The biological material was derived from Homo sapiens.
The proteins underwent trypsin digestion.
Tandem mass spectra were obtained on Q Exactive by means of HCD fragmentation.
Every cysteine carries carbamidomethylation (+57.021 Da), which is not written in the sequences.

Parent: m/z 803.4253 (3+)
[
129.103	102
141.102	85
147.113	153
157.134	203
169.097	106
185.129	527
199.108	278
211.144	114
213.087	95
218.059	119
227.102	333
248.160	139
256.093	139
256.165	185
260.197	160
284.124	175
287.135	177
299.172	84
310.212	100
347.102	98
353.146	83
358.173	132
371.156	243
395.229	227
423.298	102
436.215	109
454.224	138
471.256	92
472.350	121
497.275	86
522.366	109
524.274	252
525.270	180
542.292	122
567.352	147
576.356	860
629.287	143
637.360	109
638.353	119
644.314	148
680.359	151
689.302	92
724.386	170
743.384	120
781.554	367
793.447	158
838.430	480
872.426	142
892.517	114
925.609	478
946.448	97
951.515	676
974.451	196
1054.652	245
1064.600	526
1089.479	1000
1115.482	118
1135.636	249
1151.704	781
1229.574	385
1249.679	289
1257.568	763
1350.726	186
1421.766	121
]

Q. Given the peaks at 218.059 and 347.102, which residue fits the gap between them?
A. Taking the difference yields 129.043, in agreement with glutamate (E), residue mass 129.043.

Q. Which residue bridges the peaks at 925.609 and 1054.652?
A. The interval measures 129.043 and matches glutamate (E), residue mass 129.043.

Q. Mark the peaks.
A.
y_1 +K: 147.113
y_2 +L: 260.197
y_4 +LV: 472.350
y_7 +PLV: 781.554
y_9 +GS: 925.609
y_10 +E: 1054.652
y_11 +P: 1151.704
y_11++: 576.356
b_2 +GC: 218.059
b_3 +E: 347.102
b_6 +VSR: 689.302
b_8 +WV: 974.451
b_9 +D: 1089.479
b_11 +PA: 1257.568
b_11++: 629.287
y_1-H2O: 129.103
y_11-H2O++: 567.352
a_11: 1229.574
DPA internal: 284.124
PLV internal: 310.212
PEGS internal: 371.156
PLVL internal: 423.298
PLVLV internal: 522.366

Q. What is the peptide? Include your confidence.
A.
1. GCEVSRWVDPAPEGSPLVLVLK, 99%

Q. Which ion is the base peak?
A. m/z 1089.479 is identified as b_9, representing the first 9 residues (GCEVSRWVD), charge 1+.